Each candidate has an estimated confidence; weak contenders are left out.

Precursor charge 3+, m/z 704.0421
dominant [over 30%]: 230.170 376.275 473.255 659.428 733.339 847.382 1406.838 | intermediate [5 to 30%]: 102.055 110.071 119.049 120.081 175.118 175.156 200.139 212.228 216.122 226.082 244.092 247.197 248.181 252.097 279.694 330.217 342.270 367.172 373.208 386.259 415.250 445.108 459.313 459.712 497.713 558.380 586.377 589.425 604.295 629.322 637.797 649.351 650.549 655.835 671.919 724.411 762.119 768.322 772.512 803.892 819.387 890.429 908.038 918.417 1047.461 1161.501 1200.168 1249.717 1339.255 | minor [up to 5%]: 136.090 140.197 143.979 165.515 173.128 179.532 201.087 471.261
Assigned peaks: y1 +K(+229.16) = 376.275, b3 +(+229.16)-AGD = 473.255, b4 +M = 604.295, b5 +E = 733.339, b6 +N = 847.382, b7 +A = 918.417, b8 +E = 1047.461, b9 +N = 1161.501, y2-CH4SO = 459.313, y3-CH4SO = 558.380, y4-CH4SO = 659.428, y5-CH4SO = 772.512, a6 = 819.387, a7 = 890.429, immonium E = 102.055, whole tag = 230.170
Ranking: {"(+229.16)-AGDMENAENILTVM(+15.99)K(+229.16)": "90%"}
Chemical formula: C83[13C]8H154N20[15N]2O30S2
Calculated mass: 2109.0852 Da
Matched intensity: 53%
Bond coverage: 8 of 14
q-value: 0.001
Species: Mus musculus
Precursor neutral mass: 2109.104 Da
Order not fixed by the main ion series: A1-D3, I10-M14

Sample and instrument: Biological source: Mus musculus. Ex vivo enhanced RNA interactome capture (eRIC) was used to define the RNA-bound proteomes of mouse brain, kidney and liver, comparing UV-crosslinked organ cryosections with non-crosslinked controls and with the total proteome input. Experimental condition: strain: C57BL/6J; genotype: wild type. Proteins were digested with trypsin. Run on Orbitrap Fusion Lumos.